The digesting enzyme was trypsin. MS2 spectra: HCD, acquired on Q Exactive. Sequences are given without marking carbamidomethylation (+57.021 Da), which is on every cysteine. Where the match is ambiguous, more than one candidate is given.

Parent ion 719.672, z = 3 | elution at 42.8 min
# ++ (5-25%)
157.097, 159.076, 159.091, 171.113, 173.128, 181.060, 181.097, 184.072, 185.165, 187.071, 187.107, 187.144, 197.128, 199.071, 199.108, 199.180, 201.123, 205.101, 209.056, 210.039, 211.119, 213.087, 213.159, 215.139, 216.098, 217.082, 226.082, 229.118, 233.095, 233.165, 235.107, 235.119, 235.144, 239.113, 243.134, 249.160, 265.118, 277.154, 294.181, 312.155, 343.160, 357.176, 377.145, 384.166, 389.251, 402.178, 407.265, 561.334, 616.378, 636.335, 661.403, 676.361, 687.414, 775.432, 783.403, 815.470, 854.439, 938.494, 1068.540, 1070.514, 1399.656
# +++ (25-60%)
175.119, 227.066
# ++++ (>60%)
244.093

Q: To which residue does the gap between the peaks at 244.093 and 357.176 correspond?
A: The gap amounts to 113.083; the matching residue is leucine or isoleucine (L/I) at residue mass 113.084.

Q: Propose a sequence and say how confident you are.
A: DQIYTHPTMSEAFNDLFK [99%]

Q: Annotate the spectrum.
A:
b2	244.093
b2-NH3	227.066
b2-H2O	226.082
y2	294.181
y12	1399.656
YTH internal	402.178
y5	636.335
b3	357.176
y7	854.439
a2	216.098
YTH-H2O internal	384.166
FND internal	377.145
NDL internal	343.160
y6	783.403
y9	1070.514
y3	407.265
y2-NH3	277.154

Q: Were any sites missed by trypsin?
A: None were missed.

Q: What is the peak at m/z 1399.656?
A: m/z 1399.656, ion y12, the last 12 residues (PTMSEAFNDLFK), charge 1+.

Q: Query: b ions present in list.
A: b2 and b3.